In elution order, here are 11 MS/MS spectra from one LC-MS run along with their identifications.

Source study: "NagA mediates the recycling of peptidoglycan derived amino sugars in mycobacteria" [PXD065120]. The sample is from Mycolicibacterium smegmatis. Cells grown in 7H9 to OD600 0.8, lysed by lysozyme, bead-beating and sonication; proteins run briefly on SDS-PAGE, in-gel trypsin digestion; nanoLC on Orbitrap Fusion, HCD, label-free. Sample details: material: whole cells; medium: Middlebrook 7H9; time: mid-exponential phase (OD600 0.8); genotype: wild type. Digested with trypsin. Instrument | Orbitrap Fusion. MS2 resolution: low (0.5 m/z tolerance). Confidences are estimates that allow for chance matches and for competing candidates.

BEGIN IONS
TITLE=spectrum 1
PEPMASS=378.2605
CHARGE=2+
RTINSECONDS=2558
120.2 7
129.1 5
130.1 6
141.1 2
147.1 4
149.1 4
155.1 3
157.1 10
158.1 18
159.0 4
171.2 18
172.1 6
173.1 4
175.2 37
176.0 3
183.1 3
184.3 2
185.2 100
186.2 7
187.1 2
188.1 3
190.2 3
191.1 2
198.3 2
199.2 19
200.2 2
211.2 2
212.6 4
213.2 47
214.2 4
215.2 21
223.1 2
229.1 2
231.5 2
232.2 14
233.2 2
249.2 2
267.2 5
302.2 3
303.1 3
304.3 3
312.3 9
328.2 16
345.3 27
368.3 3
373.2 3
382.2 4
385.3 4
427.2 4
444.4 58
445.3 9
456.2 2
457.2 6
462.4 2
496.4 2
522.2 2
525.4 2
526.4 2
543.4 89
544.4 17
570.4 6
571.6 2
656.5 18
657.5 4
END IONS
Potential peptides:
1) VLVVIGR (0.99)
Mods: none
Bond coverage: 6 of 6
Species: Mycolicibacterium smegmatis
Explained peaks: y1 175.2, y2 232.2, y3 345.3, y4 444.4, y5 543.4, y6 656.5, b2 213.2, b3 312.3, y1-H2O 157.1, y1-NH3 158.1, y2-NH3 215.2, y3-NH3 328.2, y5-NH3 526.4, a2 185.2, y4 isotope 445.3, y5 isotope 544.4, y6 isotope 657.5

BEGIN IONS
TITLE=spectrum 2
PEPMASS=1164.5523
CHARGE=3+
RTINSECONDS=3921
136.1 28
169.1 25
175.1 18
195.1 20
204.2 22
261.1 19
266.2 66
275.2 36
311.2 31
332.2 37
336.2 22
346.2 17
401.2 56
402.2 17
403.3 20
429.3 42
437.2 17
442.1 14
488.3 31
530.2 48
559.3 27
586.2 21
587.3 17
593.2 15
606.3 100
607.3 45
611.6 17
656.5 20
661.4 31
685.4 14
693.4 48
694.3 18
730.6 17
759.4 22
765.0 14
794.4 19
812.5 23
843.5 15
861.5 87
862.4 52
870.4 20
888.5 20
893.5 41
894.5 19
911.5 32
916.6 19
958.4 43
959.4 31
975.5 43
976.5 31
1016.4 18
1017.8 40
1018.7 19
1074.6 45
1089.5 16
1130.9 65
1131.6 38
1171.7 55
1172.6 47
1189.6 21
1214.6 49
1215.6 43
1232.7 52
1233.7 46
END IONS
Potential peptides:
1) VVHTSSGGSVYGTPPAYPTSEDMPVNPASPYAAGK (0.99)
Mods: none
Bond coverage: 14 of 34
Species: Mycolicibacterium smegmatis
Explained peaks: y2 204.2, y3 275.2, y4 346.2, y6 606.3, y7 693.4, y9 861.5, y10 975.5, y10++ 488.3, y12 1171.7, y18++ 916.6, y22++ 1130.9, b3 336.2, b3++ 169.1, b4 437.2, b9 812.5, b10 911.5, b13 1232.7, y9-H2O 843.5, b9-H2O 794.4, b10-H2O 893.5, b13-H2O 1214.6, b18-H2O++ 870.4, y11 or b11 1074.6, imm. Y 136.1, y6 isotope 607.3, y7 isotope 694.3, y9 isotope 862.4, b10-H2O isotope 894.5, y10 isotope 976.5, y12 isotope 1172.6, b13-H2O isotope 1215.6, b13 isotope 1233.7

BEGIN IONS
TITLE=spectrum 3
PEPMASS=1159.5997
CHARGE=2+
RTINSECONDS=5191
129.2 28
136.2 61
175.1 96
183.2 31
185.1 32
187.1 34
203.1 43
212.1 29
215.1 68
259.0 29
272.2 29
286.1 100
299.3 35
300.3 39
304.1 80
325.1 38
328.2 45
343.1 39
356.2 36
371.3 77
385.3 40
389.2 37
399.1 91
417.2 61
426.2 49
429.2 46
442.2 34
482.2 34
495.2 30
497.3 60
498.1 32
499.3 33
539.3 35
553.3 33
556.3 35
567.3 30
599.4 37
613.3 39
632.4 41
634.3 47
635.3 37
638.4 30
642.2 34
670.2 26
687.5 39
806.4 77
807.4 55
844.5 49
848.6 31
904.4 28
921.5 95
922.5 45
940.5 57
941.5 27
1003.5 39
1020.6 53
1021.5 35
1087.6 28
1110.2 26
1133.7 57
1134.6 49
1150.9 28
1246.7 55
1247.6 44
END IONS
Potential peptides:
1) AMTLVDAGVDVLIVDTAHAHNR (0.99)
Mods: none
Bond coverage: 12 of 21
Species: Mycolicibacterium smegmatis
Explained peaks: y3 426.2, y4 497.3, y5 634.3, y7 806.4, y8 921.5, y9 1020.6, y10 1133.7, y11 1246.7, y16++ 844.5, b2 203.1, b3 304.1, b4 417.2, y2-NH3 272.2, y8-NH3 904.4, b2-H2O 185.1, b3-H2O 286.1, b6-H2O 613.3, y1 or a2 175.1, precursor-H2O++ 1150.9, y8 isotope 922.5, y9 isotope 1021.5, y10 isotope 1134.6, y11 isotope 1247.6

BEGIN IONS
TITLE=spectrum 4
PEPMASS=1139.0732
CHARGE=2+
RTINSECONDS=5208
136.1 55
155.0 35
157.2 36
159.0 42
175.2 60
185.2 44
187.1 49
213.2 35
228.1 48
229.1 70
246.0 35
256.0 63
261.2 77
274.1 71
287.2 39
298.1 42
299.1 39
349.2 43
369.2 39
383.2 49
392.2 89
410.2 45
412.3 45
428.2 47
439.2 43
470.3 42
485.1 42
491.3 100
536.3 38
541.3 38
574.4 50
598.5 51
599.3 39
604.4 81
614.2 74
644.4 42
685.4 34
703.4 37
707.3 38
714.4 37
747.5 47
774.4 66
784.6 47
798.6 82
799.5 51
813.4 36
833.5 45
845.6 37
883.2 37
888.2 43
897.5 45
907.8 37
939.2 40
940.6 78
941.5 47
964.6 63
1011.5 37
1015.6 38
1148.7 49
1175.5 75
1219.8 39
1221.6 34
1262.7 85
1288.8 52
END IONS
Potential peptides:
1) DGTITAGSASQISDGAAAVIVMNK (0.90)
Mods: none
Bond coverage: 8 of 23
Species: Mycolicibacterium smegmatis
Explained peaks: y2 261.2, y3 392.2, y4 491.3, y5 604.4, y8 845.6, y12 1175.5, y13 1288.8, b3 274.1, b2-H2O 155.0, b5-H2O 470.3, y6-H2O or b8-H2O 685.4, b8 or y6 703.4, b9 or y7 774.4

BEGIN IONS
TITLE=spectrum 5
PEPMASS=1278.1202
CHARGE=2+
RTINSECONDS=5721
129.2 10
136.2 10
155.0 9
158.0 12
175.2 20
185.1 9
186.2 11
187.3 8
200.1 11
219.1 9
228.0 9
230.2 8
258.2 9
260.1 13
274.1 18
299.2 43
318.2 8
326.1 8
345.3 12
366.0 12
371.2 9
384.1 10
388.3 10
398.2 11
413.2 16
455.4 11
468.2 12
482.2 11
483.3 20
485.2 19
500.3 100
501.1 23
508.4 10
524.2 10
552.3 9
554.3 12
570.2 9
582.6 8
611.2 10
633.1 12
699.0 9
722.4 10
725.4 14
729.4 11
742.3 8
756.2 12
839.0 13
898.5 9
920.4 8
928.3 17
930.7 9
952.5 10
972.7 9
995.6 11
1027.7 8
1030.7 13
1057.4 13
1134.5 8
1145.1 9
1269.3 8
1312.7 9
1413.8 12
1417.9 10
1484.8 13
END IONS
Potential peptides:
1) NAINSSVSQAVGDALAEAQNDPEVR (0.99)
Mods: none
Bond coverage: 11 of 24
Explained peaks: y1 175.2, y2 274.1, y6 729.4, y8 928.3, y9 1057.4, y12 1312.7, y14 1484.8, b2 186.2, b3 299.2, b4 413.2, b10 972.7, b5-H2O 482.2, b6-NH3 570.2, b8-NH3 756.2, a2 or y1-NH3 158.0, b5-NH3 or y4-NH3 483.3, y4 or b5 500.3, precursor-H2O++ 1269.3

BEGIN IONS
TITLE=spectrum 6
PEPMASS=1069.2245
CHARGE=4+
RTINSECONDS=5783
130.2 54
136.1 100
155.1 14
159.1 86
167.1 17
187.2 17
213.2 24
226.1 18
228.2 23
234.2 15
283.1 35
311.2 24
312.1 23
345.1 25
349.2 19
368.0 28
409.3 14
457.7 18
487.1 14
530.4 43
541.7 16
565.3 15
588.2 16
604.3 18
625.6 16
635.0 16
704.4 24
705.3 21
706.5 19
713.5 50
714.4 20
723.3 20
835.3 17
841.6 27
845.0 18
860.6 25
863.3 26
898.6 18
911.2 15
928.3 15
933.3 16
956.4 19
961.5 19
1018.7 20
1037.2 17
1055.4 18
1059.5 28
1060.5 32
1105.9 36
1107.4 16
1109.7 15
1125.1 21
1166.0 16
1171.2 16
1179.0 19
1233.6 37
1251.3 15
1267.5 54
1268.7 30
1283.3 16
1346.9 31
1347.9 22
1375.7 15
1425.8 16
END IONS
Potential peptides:
1) FYGFMGGETDQWYPDLTYDNHPVDPPATPEEGYHLSK (0.90)
Mods: none
Bond coverage: 8 of 36
Explained peaks: y2 234.2, y6 704.4, y9 1059.5, y9++ 530.4, y13 1425.8, y13++ 713.5, y24++ 1346.9, b2 311.2, b3 368.0, b11 1233.6, y1-NH3 130.2, a2 283.1, imm. Y 136.1, imm. W 159.1

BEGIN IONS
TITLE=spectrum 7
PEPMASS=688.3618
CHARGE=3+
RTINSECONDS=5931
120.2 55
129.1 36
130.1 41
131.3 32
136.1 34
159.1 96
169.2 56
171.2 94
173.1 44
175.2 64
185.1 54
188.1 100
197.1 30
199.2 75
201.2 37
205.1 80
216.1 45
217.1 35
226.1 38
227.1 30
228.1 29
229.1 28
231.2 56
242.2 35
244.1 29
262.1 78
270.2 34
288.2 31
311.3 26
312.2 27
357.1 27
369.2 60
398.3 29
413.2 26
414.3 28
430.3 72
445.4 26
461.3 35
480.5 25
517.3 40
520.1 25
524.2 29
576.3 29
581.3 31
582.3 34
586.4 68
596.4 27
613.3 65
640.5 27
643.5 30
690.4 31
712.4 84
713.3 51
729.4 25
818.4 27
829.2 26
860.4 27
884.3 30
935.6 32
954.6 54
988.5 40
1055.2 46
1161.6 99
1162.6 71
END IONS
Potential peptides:
1) VVLGVQSAAGFAEGHPLPAGW (0.90)
Mods: none
Bond coverage: 8 of 20
Species: Mycolicibacterium smegmatis
Explained peaks: y1 205.1, y2 262.1, y4 430.3, y6 640.5, b2 199.2, b3 312.2, b4 369.2, b6 596.4, b15++ 712.4, y2-H2O 244.1, a2 171.2, b9++ or y4-NH3 413.2, imm. F 120.2, imm. W 159.1

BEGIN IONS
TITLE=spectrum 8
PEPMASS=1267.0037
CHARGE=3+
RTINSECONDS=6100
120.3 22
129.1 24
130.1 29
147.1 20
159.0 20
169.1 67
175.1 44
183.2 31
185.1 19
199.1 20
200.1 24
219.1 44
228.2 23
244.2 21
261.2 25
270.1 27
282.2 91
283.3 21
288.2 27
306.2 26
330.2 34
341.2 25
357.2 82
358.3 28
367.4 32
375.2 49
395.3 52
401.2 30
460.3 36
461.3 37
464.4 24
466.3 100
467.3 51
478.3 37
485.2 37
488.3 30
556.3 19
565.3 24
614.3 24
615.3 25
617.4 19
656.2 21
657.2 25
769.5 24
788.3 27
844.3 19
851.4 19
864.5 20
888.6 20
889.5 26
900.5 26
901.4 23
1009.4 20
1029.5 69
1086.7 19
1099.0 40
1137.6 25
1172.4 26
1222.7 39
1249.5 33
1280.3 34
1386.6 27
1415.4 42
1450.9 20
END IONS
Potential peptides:
1) FASSLPALLAGGGVDTGIDSVALHHYLTFHSVVPPPR (0.90)
Mods: none
Bond coverage: 13 of 36
Species: Mycolicibacterium smegmatis
Explained peaks: y1 175.1, y3++ 185.1, y4 466.3, y5 565.3, y8 888.6, y11 1249.5, y18++ 1029.5, y19++ 1086.7, y26++ 1386.6, y32+++ 1099.0, b2 219.1, b3 306.2, b9 900.5, b3-H2O 288.2, b4-H2O 375.2, b5-H2O 488.3, b8-H2O 769.5

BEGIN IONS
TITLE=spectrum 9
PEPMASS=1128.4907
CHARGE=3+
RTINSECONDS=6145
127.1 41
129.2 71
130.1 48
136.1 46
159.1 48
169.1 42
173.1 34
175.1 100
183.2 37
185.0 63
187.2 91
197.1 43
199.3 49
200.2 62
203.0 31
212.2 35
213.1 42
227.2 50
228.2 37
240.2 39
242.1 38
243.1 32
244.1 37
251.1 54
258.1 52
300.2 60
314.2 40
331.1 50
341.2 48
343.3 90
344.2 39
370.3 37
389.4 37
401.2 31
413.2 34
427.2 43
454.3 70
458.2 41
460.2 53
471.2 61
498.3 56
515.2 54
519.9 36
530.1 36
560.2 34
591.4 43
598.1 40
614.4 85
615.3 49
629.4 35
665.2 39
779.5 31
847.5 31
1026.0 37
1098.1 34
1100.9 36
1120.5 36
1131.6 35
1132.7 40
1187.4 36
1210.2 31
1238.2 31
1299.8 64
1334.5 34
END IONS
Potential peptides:
1) AMQEMMGVDEPDYGHLLDDMQVYEDQPVK (0.90)
Mods: none
Bond coverage: 8 of 28
Species: Mycolicibacterium smegmatis
Explained peaks: y3 343.3, y4 471.2, y17++ 1026.0, y19++ 1131.6, b2 203.0, b3 331.1, b4 460.2, b5 591.4, b12 1334.5, a2 175.1, imm. Y 136.1

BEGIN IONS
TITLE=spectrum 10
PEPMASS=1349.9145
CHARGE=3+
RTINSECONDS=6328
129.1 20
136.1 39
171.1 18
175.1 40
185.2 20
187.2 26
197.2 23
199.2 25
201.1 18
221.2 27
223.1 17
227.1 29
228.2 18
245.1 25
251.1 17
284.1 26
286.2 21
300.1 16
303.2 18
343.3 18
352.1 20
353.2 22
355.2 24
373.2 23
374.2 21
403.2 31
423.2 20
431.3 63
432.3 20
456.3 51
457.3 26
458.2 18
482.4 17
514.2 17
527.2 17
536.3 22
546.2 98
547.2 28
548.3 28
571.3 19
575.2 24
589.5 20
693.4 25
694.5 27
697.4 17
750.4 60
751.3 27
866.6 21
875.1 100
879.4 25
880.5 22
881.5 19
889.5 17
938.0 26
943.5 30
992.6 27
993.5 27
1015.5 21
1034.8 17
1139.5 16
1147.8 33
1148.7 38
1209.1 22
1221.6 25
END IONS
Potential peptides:
1) YGMADSYDEQGNYIFPEGFDPETNEWLEGFDKQR (0.90)
Mods: none
Bond coverage: 14 of 33
Species: Mycolicibacterium smegmatis
Explained peaks: y1 175.1, y2 303.2, y3 431.3, y4 546.2, y5 693.4, y6 750.4, y7 879.4, y8 992.6, y14++ 875.1, y17++ 1034.8, y19++ 1147.8, b2 221.2, b3 352.1, b4 423.2, y2-NH3 286.2, imm. Y 136.1, y3 isotope 432.3, y4 isotope 547.2, y6 isotope 751.3

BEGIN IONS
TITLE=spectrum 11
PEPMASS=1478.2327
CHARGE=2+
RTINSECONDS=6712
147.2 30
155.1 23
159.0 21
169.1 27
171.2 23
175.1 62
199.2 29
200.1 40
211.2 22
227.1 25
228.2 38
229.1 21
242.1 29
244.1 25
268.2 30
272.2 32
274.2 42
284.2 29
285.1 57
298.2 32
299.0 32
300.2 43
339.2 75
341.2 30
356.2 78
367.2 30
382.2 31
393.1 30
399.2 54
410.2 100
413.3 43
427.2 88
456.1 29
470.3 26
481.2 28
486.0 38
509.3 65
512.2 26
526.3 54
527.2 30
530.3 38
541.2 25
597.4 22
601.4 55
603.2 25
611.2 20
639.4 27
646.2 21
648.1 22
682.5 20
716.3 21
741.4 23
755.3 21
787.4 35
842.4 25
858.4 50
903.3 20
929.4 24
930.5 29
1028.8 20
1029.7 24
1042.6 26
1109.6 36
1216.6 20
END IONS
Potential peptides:
1) NLGAAVPDPGEFTDEDTALLAAADALLER (0.99)
Mods: none
Bond coverage: 14 of 28
Species: Mycolicibacterium smegmatis
Explained peaks: y1 175.1, y4 530.3, y5 601.4, y6 716.3, y7 787.4, y8 858.4, y9 929.4, y10 1042.6, y21++ 1109.6, b2 228.2, b3 285.1, b4 356.2, b5 427.2, b6 526.3, b2-NH3 211.2, b3-NH3 268.2, b4-NH3 339.2, b5-NH3 410.2, b6-NH3 509.3, a2 200.1, a5 or y3-H2O 399.2